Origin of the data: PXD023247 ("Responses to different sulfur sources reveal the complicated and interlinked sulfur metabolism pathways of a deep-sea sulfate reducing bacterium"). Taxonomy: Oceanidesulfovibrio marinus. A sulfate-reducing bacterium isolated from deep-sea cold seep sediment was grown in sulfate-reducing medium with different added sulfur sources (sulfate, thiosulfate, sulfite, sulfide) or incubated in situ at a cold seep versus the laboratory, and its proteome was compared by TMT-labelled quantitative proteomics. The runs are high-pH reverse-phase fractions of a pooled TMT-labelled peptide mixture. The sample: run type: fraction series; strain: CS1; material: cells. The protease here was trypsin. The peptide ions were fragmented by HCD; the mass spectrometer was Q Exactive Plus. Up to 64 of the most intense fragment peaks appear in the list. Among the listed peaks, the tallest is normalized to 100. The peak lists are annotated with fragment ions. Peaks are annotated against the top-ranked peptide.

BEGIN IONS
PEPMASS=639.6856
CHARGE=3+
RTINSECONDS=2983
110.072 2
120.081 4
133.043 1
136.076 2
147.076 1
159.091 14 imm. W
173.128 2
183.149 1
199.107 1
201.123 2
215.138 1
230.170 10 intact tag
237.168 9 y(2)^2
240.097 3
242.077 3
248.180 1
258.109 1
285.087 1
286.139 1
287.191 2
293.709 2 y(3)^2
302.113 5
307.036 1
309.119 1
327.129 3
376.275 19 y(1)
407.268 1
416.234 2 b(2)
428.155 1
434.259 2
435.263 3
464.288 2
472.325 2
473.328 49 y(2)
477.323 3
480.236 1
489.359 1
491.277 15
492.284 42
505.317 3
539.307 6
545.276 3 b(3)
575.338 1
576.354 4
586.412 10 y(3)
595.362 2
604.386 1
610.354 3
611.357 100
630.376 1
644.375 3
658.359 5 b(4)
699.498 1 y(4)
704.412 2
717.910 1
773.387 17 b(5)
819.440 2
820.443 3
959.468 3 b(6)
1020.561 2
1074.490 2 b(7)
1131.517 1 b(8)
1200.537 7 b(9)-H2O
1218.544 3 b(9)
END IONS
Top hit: [TMT6plex]-ADELDWN[Deamidated]GSILPK[TMT6plex]
ID confidence: 0.99
Modified residues: a TMT 6/10/11-plex tag on the N-terminus, deamidation on N7 and a TMT 6/10/11-plex tag on K13; Chemical formula: C81[13C]8H139N17[15N]2O27; Calculated mass: 1916.0297 Da; Bond coverage: 11 of 12; Precursor neutral mass: 1916.035 Da; Residues whose order the peaks leave open: A1-D2